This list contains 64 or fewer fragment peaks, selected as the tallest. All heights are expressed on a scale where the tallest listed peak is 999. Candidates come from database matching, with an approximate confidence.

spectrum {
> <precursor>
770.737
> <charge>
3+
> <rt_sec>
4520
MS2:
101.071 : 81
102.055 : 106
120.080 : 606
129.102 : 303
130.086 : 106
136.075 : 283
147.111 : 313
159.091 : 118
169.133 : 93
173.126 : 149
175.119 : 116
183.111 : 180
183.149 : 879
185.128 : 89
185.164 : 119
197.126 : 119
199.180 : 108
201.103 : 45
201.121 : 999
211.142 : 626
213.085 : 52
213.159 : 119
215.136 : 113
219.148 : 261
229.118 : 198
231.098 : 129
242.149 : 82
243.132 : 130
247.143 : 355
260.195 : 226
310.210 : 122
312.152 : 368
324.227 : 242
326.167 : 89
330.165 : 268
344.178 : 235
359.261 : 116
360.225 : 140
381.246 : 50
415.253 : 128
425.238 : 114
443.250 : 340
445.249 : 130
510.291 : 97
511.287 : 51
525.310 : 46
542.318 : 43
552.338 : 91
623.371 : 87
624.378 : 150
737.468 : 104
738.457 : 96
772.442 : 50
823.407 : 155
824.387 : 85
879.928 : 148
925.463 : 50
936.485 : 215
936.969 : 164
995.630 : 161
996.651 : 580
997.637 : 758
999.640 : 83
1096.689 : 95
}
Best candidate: DIPILLGEWWDRNPMDVLK, probability 90%
Formula: C107H164N26O29S; Theoretical neutral mass: 2309.1878 Da; Intensity explained: 28%; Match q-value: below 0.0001; Measured neutral mass: 2309.189 Da
What each peak is: {"147.11": "y1 +K", "260.20": "y2 +L", "359.26": "y3 +V", "823.41": "y13 2+", "879.93": "y14 2+ +L", "936.49": "y15 2+ +L", "229.12": "b2 +DI", "326.17": "b3 +P", "552.34": "b5 +IL", "129.10": "y1-H2O", "130.09": "y1-NH3", "201.12": "a2", "324.23": "int. IPI", "623.37": "int. PILLGE", "102.06": "E immonium", "159.09": "W immonium"}

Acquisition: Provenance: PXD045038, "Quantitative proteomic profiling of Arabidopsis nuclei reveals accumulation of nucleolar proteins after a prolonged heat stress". Species: Arabidopsis thaliana. Sample details: strain: Col-0; material: seedling nuclei; time: 15-day-old seedlings; medium: MS medium with 1% sucrose; extract: nuclear protein extract. Protein digestion was performed with trypsin. Data were collected on Q Exactive Plus.